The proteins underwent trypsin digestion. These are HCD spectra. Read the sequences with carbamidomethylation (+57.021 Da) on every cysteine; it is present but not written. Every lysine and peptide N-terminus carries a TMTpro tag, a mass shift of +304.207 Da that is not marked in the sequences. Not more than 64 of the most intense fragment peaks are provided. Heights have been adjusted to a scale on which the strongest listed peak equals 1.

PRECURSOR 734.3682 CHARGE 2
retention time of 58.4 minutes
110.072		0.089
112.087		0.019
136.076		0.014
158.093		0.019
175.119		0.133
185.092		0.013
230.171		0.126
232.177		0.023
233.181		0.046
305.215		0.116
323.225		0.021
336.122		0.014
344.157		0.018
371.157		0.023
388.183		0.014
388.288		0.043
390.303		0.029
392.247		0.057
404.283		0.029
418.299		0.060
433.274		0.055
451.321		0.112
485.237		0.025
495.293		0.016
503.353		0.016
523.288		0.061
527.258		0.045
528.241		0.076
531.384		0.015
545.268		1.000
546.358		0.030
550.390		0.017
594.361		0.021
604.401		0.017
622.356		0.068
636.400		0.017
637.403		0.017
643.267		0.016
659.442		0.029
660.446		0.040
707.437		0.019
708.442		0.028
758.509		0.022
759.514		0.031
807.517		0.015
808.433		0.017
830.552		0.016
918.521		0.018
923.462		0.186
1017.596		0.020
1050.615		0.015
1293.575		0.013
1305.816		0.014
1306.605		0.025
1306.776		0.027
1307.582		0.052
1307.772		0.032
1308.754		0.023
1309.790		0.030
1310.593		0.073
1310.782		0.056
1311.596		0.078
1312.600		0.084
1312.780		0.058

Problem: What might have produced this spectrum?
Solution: SMVWDPSGER [99%]

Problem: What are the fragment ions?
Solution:
112.087,imm R-NH3
158.093,y1-NH3
175.119,y1
185.092,int. PS
305.215,cleaved tag
344.157,y3-NH3
371.157,int. PSGE
392.247,b1
495.293,a2
523.288,b2
527.258,y5-H2O
528.241,y5-NH3
545.268,y5
594.361,a3
622.356,b3
643.267,y6-NH3
808.433,b4
923.462,b5

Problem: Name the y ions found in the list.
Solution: y1 and y5.

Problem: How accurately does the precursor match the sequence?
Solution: The deviation from the calculated m/z of 734.3647 is +4.8 ppm.